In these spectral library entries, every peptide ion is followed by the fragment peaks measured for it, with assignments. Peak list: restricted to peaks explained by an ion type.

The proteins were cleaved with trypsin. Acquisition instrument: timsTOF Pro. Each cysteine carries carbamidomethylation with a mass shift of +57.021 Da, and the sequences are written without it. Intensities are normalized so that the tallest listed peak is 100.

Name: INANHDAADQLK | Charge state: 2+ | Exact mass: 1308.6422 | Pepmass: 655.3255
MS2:
picco 388.255 int. 6 = y3
picco 395.183 int. 4 = b8-H2O²⁺
picco 461.710 int. 4 = b9²⁺
picco 533.250 int. 14 = b5-NH3
picco 541.766 int. 11 = y10²⁺
picco 550.270 int. 10 = b5
picco 590.273 int. 6 = y11-NH3²⁺
picco 598.788 int. 25 = y11²⁺
picco 645.352 int. 17 = y6
picco 665.297 int. 20 = b6
picco 736.330 int. 7 = b7
picco 760.384 int. 39 = y7
picco 897.439 int. 38 = y8
picco 922.394 int. 19 = b9
picco 1011.472 int. 5 = y9
picco 1082.520 int. 25 = y10
picco 1309.644 int. 100 = parent
$$$$
P(correct): 99%

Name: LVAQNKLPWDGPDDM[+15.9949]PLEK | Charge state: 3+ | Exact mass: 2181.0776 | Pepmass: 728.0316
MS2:
picco 213.158 int. 13 = b2
picco 356.228 int. 12 = internal NKL
picco 412.247 int. 14 = b4
picco 468.279 int. 11 = y4-H2O
picco 486.289 int. 42 = y4
picco 509.234 int. 22 = y9²⁺
picco 654.395 int. 33 = b6
picco 699.807 int. 10 = y12-NH3²⁺
picco 708.310 int. 14 = y12²⁺
picco 748.351 int. 15 = y6
picco 750.445 int. 34 = b7-NH3
picco 767.474 int. 45 = b7
picco 863.376 int. 30 = y7
picco 885.910 int. 10 = y15²⁺
picco 896.431 int. 10 = y8-CH4SO
picco 960.425 int. 13 = y8
picco 1017.454 int. 25 = y9
picco 1026.474 int. 8 = y18-NH3²⁺
picco 1132.468 int. 9 = y10
picco 1254.565 int. 10 = y11-CH4SO
picco 1318.559 int. 14 = y11
picco 1951.897 int. 18 = y17-H2O
picco 1969.933 int. 100 = y17
$$$$
P(correct): 99%